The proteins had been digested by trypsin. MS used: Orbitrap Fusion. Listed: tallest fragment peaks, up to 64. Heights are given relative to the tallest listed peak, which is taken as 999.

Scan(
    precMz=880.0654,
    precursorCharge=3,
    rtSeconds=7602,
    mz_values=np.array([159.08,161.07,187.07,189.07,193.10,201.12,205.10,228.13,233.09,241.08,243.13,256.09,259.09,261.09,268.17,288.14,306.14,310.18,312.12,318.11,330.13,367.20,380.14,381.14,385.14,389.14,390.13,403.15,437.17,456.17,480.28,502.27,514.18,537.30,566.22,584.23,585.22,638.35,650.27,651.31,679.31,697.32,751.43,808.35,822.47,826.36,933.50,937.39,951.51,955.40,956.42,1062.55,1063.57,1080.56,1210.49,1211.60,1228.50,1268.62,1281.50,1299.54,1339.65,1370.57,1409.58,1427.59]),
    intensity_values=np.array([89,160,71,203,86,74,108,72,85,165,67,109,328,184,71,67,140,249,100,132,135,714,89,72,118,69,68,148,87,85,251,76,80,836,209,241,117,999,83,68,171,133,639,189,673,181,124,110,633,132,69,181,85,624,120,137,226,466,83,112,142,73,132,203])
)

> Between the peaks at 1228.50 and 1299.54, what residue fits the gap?
Gap 71.04: alanine (A), residue mass 71.04.

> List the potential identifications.
FGTYDLEEGTDAAGMEEALTGLGYK
Reliability: near certain, 99%

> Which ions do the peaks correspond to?
mz,ion
310.18,y2 +YK
367.20,y3 +G
480.28,y4 +L
537.30,y5 +G
638.35,y6 +T
751.43,y7 +L
822.47,y8 +A
951.51,y9 +E
1080.56,y10 +E
1211.60,y11 +M
1268.62,y12 +G
1339.65,y13 +A
205.10,b2 +FG
306.14,b3 +T
584.23,b5 +YD
697.32,b6 +L
826.36,b7 +E
955.40,b8 +E
1228.50,b11 +GTD
1299.54,b12 +A
1370.57,b13 +A
1427.59,b14 +G
933.50,y9-H2O
1062.55,y10-H2O
566.22,b5-H2O
679.31,b6-H2O
808.35,b7-H2O
937.39,b8-H2O
1210.49,b11-H2O
1409.58,b14-H2O
159.08,int GT
161.07,int GM-CO
187.07,int EG
189.07,int GM
228.13,int GLG
233.09,int ME-CO
241.08,int EE-H2O
243.13,int LE
259.09,int EE
261.09,int ME
312.12,int EEA-H2O
318.11,int GME
330.13,int EEA
380.14,int TYD
390.13,int MEE
403.15,int EGTD
437.17,int GTYD

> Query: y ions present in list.
y2, y3, y4, y5, y6, y7, y8, y9, y10, y11, y12 and y13.